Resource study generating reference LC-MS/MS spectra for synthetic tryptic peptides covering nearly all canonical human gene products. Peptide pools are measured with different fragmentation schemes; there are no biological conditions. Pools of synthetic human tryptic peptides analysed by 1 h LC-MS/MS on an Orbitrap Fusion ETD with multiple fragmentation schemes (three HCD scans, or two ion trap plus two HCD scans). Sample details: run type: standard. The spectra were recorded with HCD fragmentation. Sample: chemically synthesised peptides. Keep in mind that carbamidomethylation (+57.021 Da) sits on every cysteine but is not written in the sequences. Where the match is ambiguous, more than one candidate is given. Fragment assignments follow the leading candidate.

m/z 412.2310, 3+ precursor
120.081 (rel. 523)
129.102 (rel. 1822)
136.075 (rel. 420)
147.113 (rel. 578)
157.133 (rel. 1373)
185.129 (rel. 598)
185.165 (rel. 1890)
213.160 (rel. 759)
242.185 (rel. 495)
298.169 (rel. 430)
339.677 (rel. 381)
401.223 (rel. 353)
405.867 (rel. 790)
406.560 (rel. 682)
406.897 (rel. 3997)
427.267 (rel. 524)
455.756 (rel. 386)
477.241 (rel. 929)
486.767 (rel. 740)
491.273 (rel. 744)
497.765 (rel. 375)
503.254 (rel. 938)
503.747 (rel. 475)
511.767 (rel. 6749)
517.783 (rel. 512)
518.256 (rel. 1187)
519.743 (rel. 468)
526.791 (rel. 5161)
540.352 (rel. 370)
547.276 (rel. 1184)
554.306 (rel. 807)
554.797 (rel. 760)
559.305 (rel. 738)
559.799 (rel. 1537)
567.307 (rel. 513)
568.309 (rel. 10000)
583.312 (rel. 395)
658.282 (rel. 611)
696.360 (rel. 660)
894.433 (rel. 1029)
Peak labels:
ion	m/z
y1	147.113
y4	518.256
y7	894.433
y8^2	511.767
y9^2	568.309
b2	213.160
y1-18	129.102
y8-17^2	503.254
y9-18^2	559.305
y9-17^2	559.799
a2	185.165
precursor-17^3	406.560
int LK	242.185
Imm-F	120.081
Putative peptide: VLKTFQNQEK (prob. 0.99)
Modified residues: none
Formula: C55H91N15O17
Precursor error: -0.5 ppm
Matched intensity: 55%
Observed mass: 1233.671 Da